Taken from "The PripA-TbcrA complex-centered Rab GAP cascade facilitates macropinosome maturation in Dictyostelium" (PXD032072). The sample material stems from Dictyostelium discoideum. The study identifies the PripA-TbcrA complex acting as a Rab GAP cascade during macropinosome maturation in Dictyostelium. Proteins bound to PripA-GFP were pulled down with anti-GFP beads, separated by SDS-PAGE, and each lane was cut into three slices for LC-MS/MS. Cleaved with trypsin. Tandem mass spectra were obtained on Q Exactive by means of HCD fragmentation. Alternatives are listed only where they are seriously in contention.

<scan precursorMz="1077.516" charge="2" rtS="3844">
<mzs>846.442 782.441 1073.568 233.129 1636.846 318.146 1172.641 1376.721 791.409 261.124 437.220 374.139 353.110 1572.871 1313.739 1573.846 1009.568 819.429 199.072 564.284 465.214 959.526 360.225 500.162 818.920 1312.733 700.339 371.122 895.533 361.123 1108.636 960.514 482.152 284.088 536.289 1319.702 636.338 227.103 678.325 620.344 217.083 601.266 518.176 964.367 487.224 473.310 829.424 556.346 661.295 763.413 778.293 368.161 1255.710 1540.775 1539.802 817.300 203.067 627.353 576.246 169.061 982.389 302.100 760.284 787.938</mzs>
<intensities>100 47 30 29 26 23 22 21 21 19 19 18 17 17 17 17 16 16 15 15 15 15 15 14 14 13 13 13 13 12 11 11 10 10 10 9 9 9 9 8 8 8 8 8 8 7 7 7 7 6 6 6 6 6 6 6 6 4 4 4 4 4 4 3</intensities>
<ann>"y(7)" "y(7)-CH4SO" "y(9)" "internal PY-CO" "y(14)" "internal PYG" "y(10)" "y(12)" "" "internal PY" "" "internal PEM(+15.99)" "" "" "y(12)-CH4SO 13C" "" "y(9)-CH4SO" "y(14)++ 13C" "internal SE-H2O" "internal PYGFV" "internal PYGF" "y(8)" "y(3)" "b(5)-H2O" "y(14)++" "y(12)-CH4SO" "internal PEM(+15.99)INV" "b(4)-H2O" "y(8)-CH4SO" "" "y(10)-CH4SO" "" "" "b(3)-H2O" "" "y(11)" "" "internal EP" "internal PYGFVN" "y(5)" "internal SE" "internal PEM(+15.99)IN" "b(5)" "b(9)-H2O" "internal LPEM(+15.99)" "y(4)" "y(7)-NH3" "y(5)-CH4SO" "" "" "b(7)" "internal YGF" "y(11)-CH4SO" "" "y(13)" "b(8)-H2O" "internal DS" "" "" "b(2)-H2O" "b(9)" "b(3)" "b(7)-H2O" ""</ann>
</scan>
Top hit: EGDSEPYGFVNLPEM(+15.99)INVK
Chance of being right: 99%
Lower-ranked matches: none
PTMs: oxidation on M15
Formula: C95H144N22O33S
Backbone bonds with an ion: 12 of 18
Protein: PH domain-containing protein DDB_G0275795 (DDB_G0275795, Q1ZXL0)
Measured neutral mass: 2153.017 Da